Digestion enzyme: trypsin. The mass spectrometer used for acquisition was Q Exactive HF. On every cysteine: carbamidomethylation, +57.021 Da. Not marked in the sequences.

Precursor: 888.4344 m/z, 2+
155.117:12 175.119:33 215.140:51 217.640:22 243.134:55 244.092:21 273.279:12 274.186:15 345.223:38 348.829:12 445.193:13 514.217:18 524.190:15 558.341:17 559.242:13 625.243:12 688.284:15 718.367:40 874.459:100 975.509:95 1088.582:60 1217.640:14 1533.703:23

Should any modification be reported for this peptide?
No, none to report.

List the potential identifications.
- IESDNELTGVCNVAVR: confident, 99%

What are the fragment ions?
[(175.12, "y1+"), (274.19, "y2+"), (345.22, "y3+"), (558.34, "y5+"), (718.37, "y6+"), (874.46, "y8+"), (975.51, "y9+"), (1088.58, "y10+"), (1217.64, "y11+"), (1533.70, "y14+"), (243.13, "b2+"), (445.19, "b4+"), (559.24, "b5+"), (688.28, "b6+"), (215.14, "a2+"), (244.09, "int NE")]

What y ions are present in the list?
y1, y2, y3, y5, y6, y8, y9, y10, y11 and y14.